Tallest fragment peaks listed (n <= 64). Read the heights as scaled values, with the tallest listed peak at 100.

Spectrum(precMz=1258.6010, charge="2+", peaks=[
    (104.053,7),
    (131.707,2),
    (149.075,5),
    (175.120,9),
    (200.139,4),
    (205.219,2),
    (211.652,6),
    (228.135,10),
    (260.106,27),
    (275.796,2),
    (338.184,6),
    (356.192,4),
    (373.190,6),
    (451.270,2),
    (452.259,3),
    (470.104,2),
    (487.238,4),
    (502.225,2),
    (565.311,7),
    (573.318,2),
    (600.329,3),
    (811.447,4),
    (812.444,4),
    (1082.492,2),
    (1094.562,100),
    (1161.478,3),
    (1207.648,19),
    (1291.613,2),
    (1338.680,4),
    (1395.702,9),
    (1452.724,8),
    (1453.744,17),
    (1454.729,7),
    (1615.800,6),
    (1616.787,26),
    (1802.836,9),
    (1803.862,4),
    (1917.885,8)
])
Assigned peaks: 175.120 is y1 +R | 338.184 is y2 +Y | 451.270 is y3 +L | 565.311 is y4 +N | 811.447 is y6 +FV | 1094.562 is y9 +PGE | 1207.648 is y10 +L | 1338.680 is y11 +M | 1395.702 is y12 +G | 1452.724 is y13 +G | 1615.800 is y14 +Y | 260.106 is b2 +MQ | 373.190 is b3 +L | 487.238 is b4 +N | 600.329 is b5 +L | 1161.478 is b11-NH3 | 200.139 is int(LN-CO) | 228.135 is int(LN) | 356.192 is int(QLN) | 104.053 is imm. M | 812.444 is y6 M+1
Assignment: MQLNLDGEYGGMLPGEFVNLYR
Posterior probability: 0.99
Formula: C112H170N28O34S2
Monoisotopic mass: 2515.1876 Da
Mass error: -0.0 ppm
Intensity explained: 70%
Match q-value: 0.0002
Source protein: Diacylglycerol kinase (dagK, O31502)
Residues: 266-287
Measured neutral mass: 2515.187 Da
Order not shown by the fragments: M1-Q2, D6-E8, P14-E16, F17-V18

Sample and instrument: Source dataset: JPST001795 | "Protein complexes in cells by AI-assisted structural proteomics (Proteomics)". Species sampled: Bacillus subtilis subsp. subtilis str. 168. Recorded for this sample: strain: 168. Digestion was done with trypsin. Mass spectrometer used: Q Exactive.